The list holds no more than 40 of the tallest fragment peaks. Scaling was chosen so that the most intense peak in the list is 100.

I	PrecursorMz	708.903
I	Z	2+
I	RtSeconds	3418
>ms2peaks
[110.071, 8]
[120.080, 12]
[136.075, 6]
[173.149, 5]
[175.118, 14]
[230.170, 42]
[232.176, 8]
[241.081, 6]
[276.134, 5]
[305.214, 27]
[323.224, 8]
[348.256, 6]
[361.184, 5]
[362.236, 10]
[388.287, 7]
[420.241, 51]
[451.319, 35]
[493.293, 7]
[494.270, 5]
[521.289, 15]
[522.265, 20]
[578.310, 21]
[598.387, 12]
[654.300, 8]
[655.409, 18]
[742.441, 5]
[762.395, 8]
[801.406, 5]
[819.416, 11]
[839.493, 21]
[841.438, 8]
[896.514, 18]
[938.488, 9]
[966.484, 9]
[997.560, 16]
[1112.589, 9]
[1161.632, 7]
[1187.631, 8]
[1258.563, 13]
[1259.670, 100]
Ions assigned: 451.319 = y1, 598.387 = y2, 655.409 = y3, 742.441 = y4, 839.493 = y5, 896.514 = y6, 997.560 = y7, 420.241 = b1, 521.289 = b2, 578.310 = b3, 762.395 = b5, 819.416 = b6, 966.484 = b7, 801.406 = b6-H2O, 493.293 = a2, 938.488 = a7, 120.080 = immonium F, 305.214 = intact tag
Putative IDs:
#1 [TMTpro]-DTGPSGFK[TMTpro] 99%
PTMs: a TMTpro tag on the N-terminus and a TMTpro tag on K8
Theoretical neutral mass: 1415.7906 Da
Cleavages seen: 7 of 7
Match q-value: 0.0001
Protein match: Solute carrier family 12 member 7 (Slc12a7, Q9WVL3)
Protein positions: 995-1002
Protein's organism: Mus musculus

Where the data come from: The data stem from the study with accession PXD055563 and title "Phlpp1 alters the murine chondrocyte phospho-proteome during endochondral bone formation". Taxonomy: Mus musculus. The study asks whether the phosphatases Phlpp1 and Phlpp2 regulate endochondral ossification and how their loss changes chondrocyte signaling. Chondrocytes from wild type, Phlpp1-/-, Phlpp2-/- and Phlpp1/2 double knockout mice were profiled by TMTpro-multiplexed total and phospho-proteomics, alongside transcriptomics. The sample: material: chondrocytes; extract: total protein (unenriched); fraction: 04. Proteolytic enzyme: trypsin. Source instrument: Orbitrap Fusion Lumos.